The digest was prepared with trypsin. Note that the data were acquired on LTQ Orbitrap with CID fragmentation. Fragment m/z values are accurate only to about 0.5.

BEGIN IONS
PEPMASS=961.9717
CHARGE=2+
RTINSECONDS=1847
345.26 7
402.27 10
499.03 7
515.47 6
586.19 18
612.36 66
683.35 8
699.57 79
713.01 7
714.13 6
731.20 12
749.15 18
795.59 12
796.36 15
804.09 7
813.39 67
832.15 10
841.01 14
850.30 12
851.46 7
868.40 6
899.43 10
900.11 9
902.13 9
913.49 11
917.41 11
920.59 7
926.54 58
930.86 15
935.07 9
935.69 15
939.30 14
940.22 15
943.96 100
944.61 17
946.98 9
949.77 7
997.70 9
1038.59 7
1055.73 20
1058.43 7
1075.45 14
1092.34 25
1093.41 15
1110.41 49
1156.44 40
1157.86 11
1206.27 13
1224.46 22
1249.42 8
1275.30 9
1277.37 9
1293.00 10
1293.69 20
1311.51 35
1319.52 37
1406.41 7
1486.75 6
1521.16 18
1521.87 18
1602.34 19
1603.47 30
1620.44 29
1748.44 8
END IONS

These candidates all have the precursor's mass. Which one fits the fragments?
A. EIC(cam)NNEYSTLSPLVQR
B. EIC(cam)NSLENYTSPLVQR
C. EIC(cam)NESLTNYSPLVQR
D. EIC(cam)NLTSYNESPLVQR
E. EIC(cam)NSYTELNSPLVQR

Option: E; peptide: EIC(cam)NSYTELNSPLVQR.

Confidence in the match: firm
Explained peaks:
m/z 699.57: y(6)
m/z 813.39: y(7)
m/z 612.36: y(5)
m/z 926.54: y(8)
m/z 1110.41: b(9)
m/z 1156.44: y(10)
m/z 1319.52: y(11)
m/z 1311.51: b(11)
m/z 1092.34: b(9)-H2O
m/z 1224.46: b(10)
m/z 1055.73: y(9)
m/z 1521.87: b(13)
m/z 586.19: b(5)-H2O
m/z 749.15: b(6)-H2O
m/z 796.36: y(7)-NH3
m/z 841.01: y(14)^2+
m/z 850.30: b(7)-H2O
m/z 402.27: y(3)
m/z 499.03: b(4)-H2O
m/z 1038.59: y(9)-NH3
m/z 868.40: b(7)
m/z 515.47: y(4)